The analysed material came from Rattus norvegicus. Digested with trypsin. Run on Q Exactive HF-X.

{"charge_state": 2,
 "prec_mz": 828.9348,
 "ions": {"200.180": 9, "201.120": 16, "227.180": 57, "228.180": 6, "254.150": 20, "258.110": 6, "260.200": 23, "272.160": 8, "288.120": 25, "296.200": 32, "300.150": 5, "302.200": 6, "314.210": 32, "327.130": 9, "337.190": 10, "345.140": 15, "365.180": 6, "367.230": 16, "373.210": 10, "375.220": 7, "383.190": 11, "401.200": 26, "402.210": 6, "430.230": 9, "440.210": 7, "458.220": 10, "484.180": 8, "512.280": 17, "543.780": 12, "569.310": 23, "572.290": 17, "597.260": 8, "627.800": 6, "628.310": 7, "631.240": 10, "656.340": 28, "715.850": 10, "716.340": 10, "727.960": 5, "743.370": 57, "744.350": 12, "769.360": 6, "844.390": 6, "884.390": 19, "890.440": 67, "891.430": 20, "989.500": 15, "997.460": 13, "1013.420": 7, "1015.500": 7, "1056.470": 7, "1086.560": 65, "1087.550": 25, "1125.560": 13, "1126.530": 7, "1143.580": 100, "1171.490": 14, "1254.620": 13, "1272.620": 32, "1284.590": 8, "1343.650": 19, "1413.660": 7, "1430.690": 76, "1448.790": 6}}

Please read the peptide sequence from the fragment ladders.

The precursor ion at m/z 828.9348 carries charge 2+, so its neutral mass is 1655.855 Da.

The y series is read from the C-terminus and starts from water plus a proton (19.018):
y2 260.200: +241.182 = tentatively K + L/I, order unknown
y3 375.220: +115.020 = D
y4 512.280: +137.060 = H
y5 569.310: +57.030 = G
y6 656.340: +87.030 = S
y7 743.370: +87.030 = S
y8 890.440: +147.070 = F
y9 989.500: +99.060 = V
y10 1086.560: +97.060 = P
y11 1143.580: +57.020 = G
y12 1272.620: +129.040 = E
y13 1343.650: +71.030 = A
y14 1430.690: +87.040 = S
Delta mass, final y ion to intact peptide (MH+): 226.17 = maybe L/I + L/I

So far the sequence reads <gap 226.17>SAEGPVFSSGHD<gap 241.182>, with masses in place of the unread parts.

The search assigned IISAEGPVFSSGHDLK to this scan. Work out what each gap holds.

226.17: II, 226.168 by calculation
241.182: LK, 241.179 by calculation
Total: 1655.852 Da calculated, 1655.855 Da from the precursor.

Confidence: confident, 99%
Peaks accounted for: {"int(GPV)": 254.150, "int(AEG)": 258.110, "y2": 260.200, "int(ISA)": 272.160, "int(SAE)": 288.120, "b3-H2O": 296.200, "b3": 314.210, "int(SAEG)": 345.140, "b4-H2O": 367.230, "y3": 375.220, "int(EGPV)": 383.190, "int(ISAE)": 401.200, "y4": 512.280, "y10²⁺": 543.780, "y5": 569.310, "y11²⁺": 572.290, "y12-H2O²⁺": 627.800, "y12-NH3²⁺": 628.310, "y6": 656.340, "y14²⁺": 715.850, "y7": 743.370, "y8": 890.440, "y9": 989.500, "y10": 1086.560, "y11-H2O": 1125.560, "y11": 1143.580, "y12-H2O": 1254.620, "y12": 1272.620, "y13": 1343.650, "y14-NH3": 1413.660, "y14": 1430.690}